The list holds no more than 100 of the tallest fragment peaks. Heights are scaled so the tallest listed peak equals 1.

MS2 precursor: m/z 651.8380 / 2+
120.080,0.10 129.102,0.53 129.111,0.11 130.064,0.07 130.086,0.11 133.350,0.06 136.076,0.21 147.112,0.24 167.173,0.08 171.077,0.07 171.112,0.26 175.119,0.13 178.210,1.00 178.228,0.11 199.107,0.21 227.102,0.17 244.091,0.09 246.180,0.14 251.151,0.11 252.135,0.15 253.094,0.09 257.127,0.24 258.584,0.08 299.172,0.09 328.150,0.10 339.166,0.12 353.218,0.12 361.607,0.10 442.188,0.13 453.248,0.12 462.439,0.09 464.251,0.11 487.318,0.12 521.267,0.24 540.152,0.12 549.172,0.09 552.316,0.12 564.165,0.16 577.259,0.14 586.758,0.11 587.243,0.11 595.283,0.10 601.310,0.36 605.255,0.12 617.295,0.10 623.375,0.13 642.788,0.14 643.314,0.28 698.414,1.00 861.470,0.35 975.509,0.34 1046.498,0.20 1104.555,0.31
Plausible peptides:
#1 TPENYPNAGLVK: 99%
Molecular formula: C58H91N15O19; Theoretical neutral mass: 1301.6616 Da; Error: -0.1 ppm; Matched intensity: 53%; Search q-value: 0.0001; Observed mass: 1301.661 Da
Fragment annotation: 129.102 is y1-H2O | 130.086 is y1-NH3 | 136.076 is Y immonium | 147.112 is y1 | 171.112 is a2 | 199.107 is b2 | 227.102 is internal PE | 244.091 is internal EN | 246.180 is y2 | 328.150 is b3 | 442.188 is b4 | 487.318 is y5 | 577.259 is a5 | 587.243 is b5-H2O | 601.310 is y11++ | 605.255 is b5 | 643.314 is prec-NH3++ | 698.414 is y7 | 861.470 is y8 | 975.509 is y9 | 1104.555 is y10

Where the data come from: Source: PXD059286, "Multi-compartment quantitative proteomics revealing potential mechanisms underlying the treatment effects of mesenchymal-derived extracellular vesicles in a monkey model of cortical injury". The biological source of the sample is Macaca mulatta. Protease used: trypsin. Fragment spectra were generated by HCD and measured on Orbitrap Fusion Lumos.